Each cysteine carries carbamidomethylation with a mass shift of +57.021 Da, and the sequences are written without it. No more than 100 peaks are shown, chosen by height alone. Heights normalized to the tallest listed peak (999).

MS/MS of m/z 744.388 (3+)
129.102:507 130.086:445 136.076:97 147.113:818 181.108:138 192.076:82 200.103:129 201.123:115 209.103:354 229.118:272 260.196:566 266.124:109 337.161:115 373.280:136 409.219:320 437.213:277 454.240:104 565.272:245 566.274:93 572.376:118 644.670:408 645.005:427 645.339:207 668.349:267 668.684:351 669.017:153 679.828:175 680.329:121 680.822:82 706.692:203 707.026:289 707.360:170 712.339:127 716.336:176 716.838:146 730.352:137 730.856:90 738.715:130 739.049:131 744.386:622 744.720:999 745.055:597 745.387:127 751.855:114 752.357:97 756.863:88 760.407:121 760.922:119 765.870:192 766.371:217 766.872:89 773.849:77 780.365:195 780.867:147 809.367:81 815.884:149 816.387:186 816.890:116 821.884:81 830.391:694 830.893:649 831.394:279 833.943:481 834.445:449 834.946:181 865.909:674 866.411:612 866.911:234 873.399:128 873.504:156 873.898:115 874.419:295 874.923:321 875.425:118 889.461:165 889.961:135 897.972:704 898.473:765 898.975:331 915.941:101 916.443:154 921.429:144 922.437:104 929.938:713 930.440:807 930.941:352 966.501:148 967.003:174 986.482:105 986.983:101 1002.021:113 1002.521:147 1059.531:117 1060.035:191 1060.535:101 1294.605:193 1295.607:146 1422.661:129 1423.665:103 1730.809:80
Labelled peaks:
* 147.11 = y1
* 260.20 = y2
* 373.28 = y3
* 572.38 = y5
* 873.50 = y8
* 760.41 = y13++
* 833.94 = y14++
* 897.97 = y15++
* 966.50 = y16++
* 644.67 = y16+++
* 1002.02 = y17++
* 668.35 = y17+++
* 1059.53 = y18++
* 706.69 = y18+++
* 229.12 = b2
* 437.21 = b4
* 565.27 = b5
* 712.34 = b6
* 679.83 = b11++
* 730.35 = b12++
* 765.87 = b13++
* 830.39 = b14++
* 1730.81 = b15
* 865.91 = b15++
* 929.94 = b16++
* 986.48 = b17++
* 129.10 = y1-H2O
* 130.09 = y1-NH3
* 889.46 = y15-NH3++
* 756.86 = b13-H2O++
* 821.88 = b14-NH3++
* 921.43 = b16-NH3++
* 201.12 = a2
* 409.22 = a4
* 738.72 = precursor-NH3+++
* 744.39 = precursor+++
* 181.11 = AH-CO internal
* 200.10 = AQ internal
* 209.10 = AH internal
* 266.12 = HQ internal
* 337.16 = AHQ internal
* 566.27 = b5 isotope
* 645.01 = y16+++ isotope
* 645.34 = y16+++ 2nd isotope
* 668.68 = y17+++ isotope
* 669.02 = y17+++ 2nd isotope
* 680.33 = b11++ isotope
* 707.03 = y18+++ isotope
* 707.36 = y18+++ 2nd isotope
* 730.86 = b12++ isotope
* 739.05 = precursor-NH3+++ isotope
* 744.72 = precursor+++ isotope
* 745.06 = precursor+++ 2nd isotope
* 745.39 = precursor+++ 3rd isotope
* 766.37 = b13++ isotope
* 766.87 = b13++ 2nd isotope
* 830.89 = b14++ isotope
* 831.39 = b14++ 2nd isotope
* 834.45 = y14++ isotope
* 834.95 = y14++ 2nd isotope
* 866.41 = b15++ isotope
* 866.91 = b15++ 2nd isotope
* 889.96 = y15-NH3++ isotope
* 898.47 = y15++ isotope
* 898.98 = y15++ 2nd isotope
* 930.44 = b16++ isotope
* 930.94 = b16++ 2nd isotope
* 967.00 = y16++ isotope
* 986.98 = b17++ isotope
* 1002.52 = y17++ isotope
* 1060.04 = y18++ isotope
* 1060.54 = y18++ 2nd isotope
Possible identities:
1. IDAHQFFERVDTAEAQIIK - 99%
Modified residues: none | Molecular formula: C100H155N27O31 | Bonds covered: 14 of 18 | Stretches of unproven order: F7-D11

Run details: Proteolysis was carried out with trypsin. Spectra were recorded on Orbitrap Exploris 480 using HCD fragmentation.